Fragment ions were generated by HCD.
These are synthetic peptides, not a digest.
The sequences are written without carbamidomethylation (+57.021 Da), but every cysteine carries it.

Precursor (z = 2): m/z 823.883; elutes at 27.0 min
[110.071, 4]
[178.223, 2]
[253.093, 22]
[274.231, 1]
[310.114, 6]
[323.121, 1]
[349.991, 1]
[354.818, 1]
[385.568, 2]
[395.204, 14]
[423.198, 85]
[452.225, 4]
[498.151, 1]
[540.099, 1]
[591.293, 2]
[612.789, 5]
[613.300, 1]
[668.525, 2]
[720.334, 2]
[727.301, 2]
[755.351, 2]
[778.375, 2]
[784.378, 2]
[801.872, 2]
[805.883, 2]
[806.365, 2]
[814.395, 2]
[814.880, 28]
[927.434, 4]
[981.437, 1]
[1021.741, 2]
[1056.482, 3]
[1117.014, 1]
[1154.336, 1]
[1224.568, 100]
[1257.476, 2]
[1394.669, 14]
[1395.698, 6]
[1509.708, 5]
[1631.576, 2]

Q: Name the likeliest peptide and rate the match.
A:
- HDGIPAECTTIYNR (confident, 99%)

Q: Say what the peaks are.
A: imm. H at 110.07; b2 at 253.09; b3 at 310.11; a4 at 395.20; b4 at 423.20; y3 at 452.23; b6 at 591.29; y10(2+) at 612.79; b7 at 720.33; y13(2+) at 755.35; p-18(2+) at 814.88; y7 at 927.43; y8 at 1056.48; y10 at 1224.57; y12 at 1394.67; y13 at 1509.71

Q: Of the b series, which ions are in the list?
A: b2, b3, b4, b6 and b7.

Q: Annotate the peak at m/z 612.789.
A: Assignment for m/z 612.789: y10(2+), i.e. the last 10 residues (PAECTTIYNR), charge 2+.